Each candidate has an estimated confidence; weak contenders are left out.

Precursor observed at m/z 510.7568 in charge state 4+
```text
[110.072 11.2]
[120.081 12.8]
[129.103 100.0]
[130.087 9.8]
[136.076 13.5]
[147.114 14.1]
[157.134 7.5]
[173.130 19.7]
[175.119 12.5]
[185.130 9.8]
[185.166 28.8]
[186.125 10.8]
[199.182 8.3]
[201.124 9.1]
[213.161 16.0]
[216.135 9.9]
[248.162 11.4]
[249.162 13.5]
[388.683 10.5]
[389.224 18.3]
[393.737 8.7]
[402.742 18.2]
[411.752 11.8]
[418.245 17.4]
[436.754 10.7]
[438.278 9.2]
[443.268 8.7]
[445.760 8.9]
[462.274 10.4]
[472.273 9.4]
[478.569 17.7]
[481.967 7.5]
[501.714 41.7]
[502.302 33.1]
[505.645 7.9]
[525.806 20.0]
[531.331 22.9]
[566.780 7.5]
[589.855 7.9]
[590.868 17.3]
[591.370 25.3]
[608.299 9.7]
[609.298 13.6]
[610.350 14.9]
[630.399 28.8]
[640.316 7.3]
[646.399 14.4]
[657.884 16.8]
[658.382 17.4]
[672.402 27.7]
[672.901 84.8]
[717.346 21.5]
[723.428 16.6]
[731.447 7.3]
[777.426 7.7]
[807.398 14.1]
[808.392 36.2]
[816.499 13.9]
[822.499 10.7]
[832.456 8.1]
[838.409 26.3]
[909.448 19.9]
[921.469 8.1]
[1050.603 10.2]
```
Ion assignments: {"y11^2": 640.316, "y13^2": 717.346, "y13^3": 478.569, "b2": 216.135, "b10^2": 566.780, "b15-H2O^2": 838.409, "immonium H": 110.072, "immonium F": 120.081, "immonium Y": 136.076}
Rank 1: SKLYDPGFSHGYRQGKAE (prob. 60%)
Further peaks fit a co-eluting peptide: AGIIKPHSVVITAAR, 3+, precursor 511.65. Ions: y1 175.119, y4 418.245, y5 531.331, y6 630.399, y8 816.499

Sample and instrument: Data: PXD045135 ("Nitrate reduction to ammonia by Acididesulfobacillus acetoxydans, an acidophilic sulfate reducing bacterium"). Organism of origin: Acididesulfobacillus acetoxydans. Recorded for this sample: strain: DSM 29876; material: cells; medium: anoxic basal medium with glycerol and yeast extract; time: mid-exponential phase; treatment: sulfate as electron acceptor (20 mM sulfate). Digest: trypsin. Fragment spectra were generated by HCD and measured on Orbitrap Exploris 480.